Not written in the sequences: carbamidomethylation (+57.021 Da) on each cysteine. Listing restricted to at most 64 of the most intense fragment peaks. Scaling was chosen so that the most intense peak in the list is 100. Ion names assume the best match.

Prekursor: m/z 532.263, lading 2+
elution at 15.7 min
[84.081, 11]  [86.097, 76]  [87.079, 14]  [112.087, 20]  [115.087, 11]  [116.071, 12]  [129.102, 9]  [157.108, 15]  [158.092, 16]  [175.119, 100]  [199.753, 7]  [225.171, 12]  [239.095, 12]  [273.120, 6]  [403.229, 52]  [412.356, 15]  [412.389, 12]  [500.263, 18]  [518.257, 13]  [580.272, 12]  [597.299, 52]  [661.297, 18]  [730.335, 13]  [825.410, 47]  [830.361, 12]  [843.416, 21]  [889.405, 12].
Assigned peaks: 175.119 y1 +R | 403.229 y3 +LD | 518.257 y4 +D | 661.297 b5 | 889.405 b7 +LD | 157.108 y1-H2O | 158.092 y1-NH3 | 273.120 y2-NH3 | 730.335 y6-CH4SO | 843.416 y7-CH4SO | 597.299 b5-CH4SO | 825.410 b7-CH4SO | 500.263 parent-CH4SO++ | 86.097 Imm-L/I | 112.087 Imm-R-NH3
Putative peptide: RLM[+15.9949]EDLDR, moderate, 75%; anything else, very weak, 25%
Neutral mass: 1062.511 Da

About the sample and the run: The sample comes from Homo sapiens. Conditions of this sample: material: neutrophil extracellular trap proteins (nuclease-released); treatment: PMA (phorbol 12-myristate 13-acetate); dose: 50 nM; time: 4 h stimulation; medium: RPMI 1640 with 2% human AB serum. Proteins were digested with trypsin. Instrument used: Q Exactive.